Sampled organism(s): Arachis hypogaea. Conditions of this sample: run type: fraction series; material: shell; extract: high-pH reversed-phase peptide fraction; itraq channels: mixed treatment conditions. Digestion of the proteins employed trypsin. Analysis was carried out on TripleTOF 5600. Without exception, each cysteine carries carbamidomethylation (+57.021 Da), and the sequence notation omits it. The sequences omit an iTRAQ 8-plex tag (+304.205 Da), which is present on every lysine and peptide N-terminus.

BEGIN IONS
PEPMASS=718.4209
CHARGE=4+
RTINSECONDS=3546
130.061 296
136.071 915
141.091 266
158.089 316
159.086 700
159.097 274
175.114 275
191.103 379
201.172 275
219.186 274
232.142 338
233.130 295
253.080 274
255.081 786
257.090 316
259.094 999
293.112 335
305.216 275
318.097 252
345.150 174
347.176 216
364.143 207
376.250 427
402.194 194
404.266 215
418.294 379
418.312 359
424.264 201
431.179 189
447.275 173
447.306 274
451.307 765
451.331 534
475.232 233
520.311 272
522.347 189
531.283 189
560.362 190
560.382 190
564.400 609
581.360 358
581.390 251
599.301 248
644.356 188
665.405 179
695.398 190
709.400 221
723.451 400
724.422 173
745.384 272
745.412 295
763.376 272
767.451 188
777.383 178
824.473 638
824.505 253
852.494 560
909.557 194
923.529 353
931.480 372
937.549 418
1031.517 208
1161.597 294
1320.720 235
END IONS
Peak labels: 564.400 [y2], 418.294 [b1], 581.360 [b2], 767.451 [b3], 824.473 [b4], 937.549 [b5], 909.557 [a5]
Possible peptides: {"LYWGIAADGSVVISDDLQVIK": "90%"}
Modified residues: only the fixed ones; Chemical formula: C118[13C]14H212N30[15N]2O38; Calculated mass: 2869.6051 Da; Precursor error: +17.2 ppm; Explained intensity: 13%; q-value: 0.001; Measured neutral mass: 2869.654 Da; Residues whose order the peaks leave open: A6-V19, I20-K21